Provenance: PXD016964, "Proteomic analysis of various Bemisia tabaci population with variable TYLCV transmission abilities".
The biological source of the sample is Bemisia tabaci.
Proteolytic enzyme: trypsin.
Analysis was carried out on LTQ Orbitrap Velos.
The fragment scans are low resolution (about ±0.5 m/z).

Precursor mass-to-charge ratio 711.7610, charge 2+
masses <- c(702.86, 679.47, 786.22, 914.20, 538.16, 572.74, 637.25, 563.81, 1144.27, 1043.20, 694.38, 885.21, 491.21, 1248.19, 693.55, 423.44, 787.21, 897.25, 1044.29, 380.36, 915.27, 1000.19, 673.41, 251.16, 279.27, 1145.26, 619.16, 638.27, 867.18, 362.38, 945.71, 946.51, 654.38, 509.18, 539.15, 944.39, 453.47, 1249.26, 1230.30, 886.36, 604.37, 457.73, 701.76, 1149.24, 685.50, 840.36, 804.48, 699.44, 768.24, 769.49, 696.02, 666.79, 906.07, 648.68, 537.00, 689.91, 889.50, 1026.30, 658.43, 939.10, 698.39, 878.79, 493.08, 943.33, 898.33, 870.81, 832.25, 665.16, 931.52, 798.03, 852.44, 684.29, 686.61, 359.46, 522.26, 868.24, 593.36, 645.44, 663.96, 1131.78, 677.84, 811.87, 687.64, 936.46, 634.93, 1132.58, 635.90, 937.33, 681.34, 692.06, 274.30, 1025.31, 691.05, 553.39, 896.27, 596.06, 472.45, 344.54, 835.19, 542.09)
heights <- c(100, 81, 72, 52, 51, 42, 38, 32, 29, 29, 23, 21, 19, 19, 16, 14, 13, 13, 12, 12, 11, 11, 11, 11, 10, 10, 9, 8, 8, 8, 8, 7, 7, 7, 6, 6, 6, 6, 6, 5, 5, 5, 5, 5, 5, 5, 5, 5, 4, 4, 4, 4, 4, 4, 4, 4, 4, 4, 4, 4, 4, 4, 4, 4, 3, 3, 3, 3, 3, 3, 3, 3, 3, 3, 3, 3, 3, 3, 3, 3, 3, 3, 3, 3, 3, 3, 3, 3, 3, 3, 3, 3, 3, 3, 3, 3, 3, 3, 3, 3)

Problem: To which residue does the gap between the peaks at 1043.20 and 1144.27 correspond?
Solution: The gap comes to 101.07. The residue that fits is threonine (T), residue mass 101.05.

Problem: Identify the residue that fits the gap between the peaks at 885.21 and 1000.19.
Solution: With a residue mass of 115.03, aspartate (D) matches the gap of 114.98.

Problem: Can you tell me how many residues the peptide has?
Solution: A total of 11 residues.

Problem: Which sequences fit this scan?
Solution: DYTEQC(mmts)VDC(mmts)VR (0.99)

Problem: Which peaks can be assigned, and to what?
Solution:
* 274.30 = y2
* 538.16 = y4
* 637.25 = y5
* 786.22 = y6
* 914.20 = y7
* 1043.20 = y8
* 1144.27 = y9
* 572.74 = y9^2
* 279.27 = b2
* 380.36 = b3
* 509.18 = b4
* 885.21 = b7
* 1000.19 = b8
* 1149.24 = b9
* 1248.19 = b10
* 896.27 = y7-18
* 897.25 = y7-17
* 1025.31 = y8-18
* 1026.30 = y8-17
* 563.81 = y9-18^2
* 491.21 = b4-18
* 867.18 = b7-18
* 1230.30 = b10-18
* 251.16 = a2
* 619.16 = b5-18 or y5-18
* 702.86 = parent-18^2
* 539.15 = y4 iso1
* 638.27 = y5 iso1
* 787.21 = y6 iso1
* 886.36 = b7 iso1
* 898.33 = y7-17 iso1
* 915.27 = y7 iso1
* 1044.29 = y8 iso1
* 1145.26 = y9 iso1
* 1249.26 = b10 iso1